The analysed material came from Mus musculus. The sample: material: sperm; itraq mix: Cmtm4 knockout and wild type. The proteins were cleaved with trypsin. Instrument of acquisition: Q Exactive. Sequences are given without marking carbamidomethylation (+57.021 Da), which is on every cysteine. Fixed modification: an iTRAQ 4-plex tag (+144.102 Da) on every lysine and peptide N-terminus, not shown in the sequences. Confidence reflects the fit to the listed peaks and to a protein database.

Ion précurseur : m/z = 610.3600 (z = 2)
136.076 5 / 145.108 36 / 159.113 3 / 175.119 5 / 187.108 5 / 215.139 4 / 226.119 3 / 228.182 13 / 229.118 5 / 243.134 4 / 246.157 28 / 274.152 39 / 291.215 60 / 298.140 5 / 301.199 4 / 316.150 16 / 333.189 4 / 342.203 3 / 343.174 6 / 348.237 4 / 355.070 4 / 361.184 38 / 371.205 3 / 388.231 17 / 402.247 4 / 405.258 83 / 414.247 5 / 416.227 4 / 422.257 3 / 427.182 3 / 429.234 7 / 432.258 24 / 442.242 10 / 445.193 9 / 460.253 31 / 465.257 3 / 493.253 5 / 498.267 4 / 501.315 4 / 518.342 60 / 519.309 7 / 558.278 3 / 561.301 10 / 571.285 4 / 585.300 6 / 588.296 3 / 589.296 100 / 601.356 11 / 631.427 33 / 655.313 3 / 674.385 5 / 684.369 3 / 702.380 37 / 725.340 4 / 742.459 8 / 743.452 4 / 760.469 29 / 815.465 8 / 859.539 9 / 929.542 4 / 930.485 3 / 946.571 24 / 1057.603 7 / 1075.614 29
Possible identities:
1. ESVEIINK [0.99]
Mods: only the fixed ones
Molecular formula: C48[13C]6H94N12[15N]2O17
Precursor mass error: -0.7 ppm
Intensity explained: 84%
Cleavages seen: 7 of 7
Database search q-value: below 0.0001
Organism: Mus musculus
Observed mass: 1218.705 Da
Stretches of unproven order: none
Peak identities:
136.076 5 none / 145.108 36 cleaved tag / 159.113 3 int. SV-28 / 175.119 5 none / 187.108 5 int. SV / 215.139 4 int. EI-28 / 226.119 3 none / 228.182 13 none / 229.118 5 int. VE / 243.134 4 int. EI / 246.157 28 a1 / 274.152 39 b1 / 291.215 60 y1 / 298.140 5 int. SVE-18 / 301.199 4 none / 316.150 16 int. SVE / 333.189 4 a2 / 342.203 3 int. VEI / 343.174 6 b2-18 / 348.237 4 none / 355.070 4 none / 361.184 38 b2 / 371.205 3 none / 388.231 17 y2-17 / 402.247 4 none / 405.258 83 y2 / 414.247 5 none / 416.227 4 none / 422.257 3 none / 427.182 3 none / 429.234 7 int. SVEI / 432.258 24 a3 / 442.242 10 b3-18 / 445.193 9 none / 460.253 31 b3 / 465.257 3 none / 493.253 5 none / 498.267 4 none / 501.315 4 y3-17 / 518.342 60 y3 / 519.309 7 none / 558.278 3 none / 561.301 10 a4 / 571.285 4 b4-18 / 585.300 6 none / 588.296 3 none / 589.296 100 b4 / 601.356 11 p-18^2+ / 631.427 33 y4 / 655.313 3 none / 674.385 5 a5 / 684.369 3 b5-18 / 702.380 37 b5 / 725.340 4 none / 742.459 8 y5-18 / 743.452 4 none / 760.469 29 y5 / 815.465 8 b6 / 859.539 9 y6 / 929.542 4 y7-17 / 930.485 3 none / 946.571 24 y7 / 1057.603 7 none / 1075.614 29 none